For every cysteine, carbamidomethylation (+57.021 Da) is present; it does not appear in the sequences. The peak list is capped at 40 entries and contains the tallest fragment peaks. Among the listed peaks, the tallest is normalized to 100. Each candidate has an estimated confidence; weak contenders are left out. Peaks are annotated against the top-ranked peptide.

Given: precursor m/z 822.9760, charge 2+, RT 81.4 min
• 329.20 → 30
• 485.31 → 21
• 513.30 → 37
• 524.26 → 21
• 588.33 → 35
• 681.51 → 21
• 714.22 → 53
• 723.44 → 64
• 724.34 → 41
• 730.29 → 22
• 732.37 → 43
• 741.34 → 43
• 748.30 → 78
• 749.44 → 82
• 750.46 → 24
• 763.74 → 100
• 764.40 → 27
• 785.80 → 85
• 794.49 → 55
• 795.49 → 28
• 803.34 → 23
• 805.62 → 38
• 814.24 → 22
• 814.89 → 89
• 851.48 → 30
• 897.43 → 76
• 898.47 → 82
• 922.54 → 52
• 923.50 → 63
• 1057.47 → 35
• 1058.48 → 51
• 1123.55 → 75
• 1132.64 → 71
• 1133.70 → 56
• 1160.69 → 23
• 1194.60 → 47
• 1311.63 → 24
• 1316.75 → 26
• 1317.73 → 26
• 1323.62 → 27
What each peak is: y6 (513.30) | y8 (723.44) | y9 (851.48) | y12 (1160.69) | b4 (485.31) | b6 (681.51) | b7 (794.49) | b8 (922.54) | b10 (1132.64) | b12 (1316.75) | y4 or a3 (329.20) | precursor-H2O++ (814.24) | b7 13C (795.49) | b10 13C (1133.70) | b12 13C (1317.73)
Putative peptide: SRLQPVLQPLPSPGVG - 0.90
Chemical formula: C74H125N21O21
Precursor mass error: +0.9 ppm
Matched intensity: 30%
Bond coverage: 6 of 15
Precursor neutral mass: 1643.937 Da
Cleavage: one end was not made by the enzyme
Order not shown by the fragments: S1-Q4, P5-V6, P9-L10, P11-S12, P13-G16

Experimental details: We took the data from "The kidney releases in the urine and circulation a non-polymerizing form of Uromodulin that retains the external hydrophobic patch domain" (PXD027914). Derived from Homo sapiens. Sample details: method: Orbitrap Fusion Lumos, chymotrypsin digest, CID. Proteins were subjected to digestion with chymotrypsin. For these spectra the fragmentation method was CID. Expect fragment mass errors of up to 0.5 m/z.